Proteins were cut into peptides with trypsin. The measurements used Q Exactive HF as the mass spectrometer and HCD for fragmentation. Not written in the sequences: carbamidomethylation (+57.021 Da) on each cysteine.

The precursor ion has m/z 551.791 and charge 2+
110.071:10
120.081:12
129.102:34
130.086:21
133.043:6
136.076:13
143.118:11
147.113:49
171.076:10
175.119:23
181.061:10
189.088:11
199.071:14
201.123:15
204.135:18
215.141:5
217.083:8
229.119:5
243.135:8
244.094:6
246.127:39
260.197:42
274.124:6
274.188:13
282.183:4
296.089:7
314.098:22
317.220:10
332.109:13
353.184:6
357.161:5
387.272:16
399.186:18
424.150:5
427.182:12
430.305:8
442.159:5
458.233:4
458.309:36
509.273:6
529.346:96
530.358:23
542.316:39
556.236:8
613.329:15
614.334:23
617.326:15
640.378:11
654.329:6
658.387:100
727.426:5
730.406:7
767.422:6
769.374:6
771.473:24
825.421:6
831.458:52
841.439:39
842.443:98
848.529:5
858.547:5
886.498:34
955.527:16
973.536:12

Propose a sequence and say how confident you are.
ESDLEAALVR
Conf.: confident

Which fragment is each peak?
175.12 is y1 | 189.09 is a2 | 199.07 is b2-H2O | 217.08 is b2 | 274.19 is y2 | 314.10 is b3-H2O | 332.11 is b3 | 387.27 is y3 | 427.18 is b4-H2O | 458.31 is y4 | 529.35 is y5 | 640.38 is y6-H2O | 658.39 is y6 | 771.47 is y7 | 886.50 is y8 | 955.53 is y9-H2O | 973.54 is y9

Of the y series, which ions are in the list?
y1, y2, y3, y4, y5, y6, y7, y8 and y9.

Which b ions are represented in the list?
b2 and b3.